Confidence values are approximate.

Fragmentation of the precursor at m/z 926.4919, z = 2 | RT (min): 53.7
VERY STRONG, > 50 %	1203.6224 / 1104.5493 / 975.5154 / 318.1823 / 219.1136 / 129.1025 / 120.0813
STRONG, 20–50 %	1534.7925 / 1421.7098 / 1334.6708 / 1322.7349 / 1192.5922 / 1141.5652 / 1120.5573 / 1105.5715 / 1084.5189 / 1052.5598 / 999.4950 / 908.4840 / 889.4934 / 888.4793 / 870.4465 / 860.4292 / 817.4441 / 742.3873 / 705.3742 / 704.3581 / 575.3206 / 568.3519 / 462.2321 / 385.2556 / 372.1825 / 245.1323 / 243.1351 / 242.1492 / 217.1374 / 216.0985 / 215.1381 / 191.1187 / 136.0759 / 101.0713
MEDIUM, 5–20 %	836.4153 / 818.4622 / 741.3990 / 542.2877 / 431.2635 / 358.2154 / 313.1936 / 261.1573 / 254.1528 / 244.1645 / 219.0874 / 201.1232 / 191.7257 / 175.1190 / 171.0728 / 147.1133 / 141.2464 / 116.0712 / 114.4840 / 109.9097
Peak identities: immonium F 120.0813 | y1-H2O 129.1025 | y1 147.1133 | a2 191.1187 | int(LS) 201.1232 | int(LE-CO) 215.1381 | b2 219.1136 | int(LE) 243.1351 | y2 261.1573 | b3 318.1823 | b4 431.2635 | y4 462.2321 | y5 575.3206 | y6 704.3581 | y7 817.4441 | y8 888.4793 | y9 975.5154 | y10 1104.5493 | y11 1203.6224 | y12 1334.6708 | y13 1421.7098 | y14 1534.7925
Putative IDs:
- AFVLSMVESALELSNNK, 0.90
Formula: C81H134N20O27S
Monoisotopic mass: 1850.9448 Da
Mass error: +13.2 ppm
Explained intensity: 53%
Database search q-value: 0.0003
Residues whose order the peaks leave open: A1-F2, S14-N15

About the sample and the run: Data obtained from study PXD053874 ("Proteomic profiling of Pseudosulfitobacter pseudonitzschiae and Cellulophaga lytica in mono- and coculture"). Species in the dataset: Cellulophaga lytica and Pseudosulfitobacter pseudonitzschiae. Sample details: material: cells from agar colonies; medium: RMAR agar (1.2% agar). Proteins were digested with trypsin. Acquisition: HCD on Orbitrap Exploris 480.